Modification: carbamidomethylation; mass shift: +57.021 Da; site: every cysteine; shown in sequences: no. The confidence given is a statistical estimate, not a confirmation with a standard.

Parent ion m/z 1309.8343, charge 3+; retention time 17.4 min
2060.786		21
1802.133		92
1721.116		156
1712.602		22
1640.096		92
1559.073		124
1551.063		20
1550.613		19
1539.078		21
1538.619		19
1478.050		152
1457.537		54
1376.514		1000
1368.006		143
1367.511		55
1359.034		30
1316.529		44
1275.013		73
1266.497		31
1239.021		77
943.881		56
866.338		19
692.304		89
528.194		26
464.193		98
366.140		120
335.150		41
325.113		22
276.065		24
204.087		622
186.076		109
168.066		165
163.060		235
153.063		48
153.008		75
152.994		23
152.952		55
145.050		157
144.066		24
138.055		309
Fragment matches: none made
Peptide call: unknown
Precursor neutral mass: 3926.481 Da

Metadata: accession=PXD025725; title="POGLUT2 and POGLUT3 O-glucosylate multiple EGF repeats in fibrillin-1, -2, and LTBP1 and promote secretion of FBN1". Sample organism: Homo sapiens. The study maps O-glucosylation of EGF repeats on fibrillin-1, fibrillin-2 and LTBP1 by the O-glucosyltransferases POGLUT2 and POGLUT3. Endogenous FBN1 immunoprecipitated from primary dermal fibroblast medium and recombinant protein fragments expressed in wild-type or POGLUT2/3 double-knockout HEK293T cells were digested and analysed by LC-MS/MS to find and quantify modified peptides. Proteins were proteolysed with trypsin. Spectra were acquired by HCD fragmentation; the instrument was Q Exactive.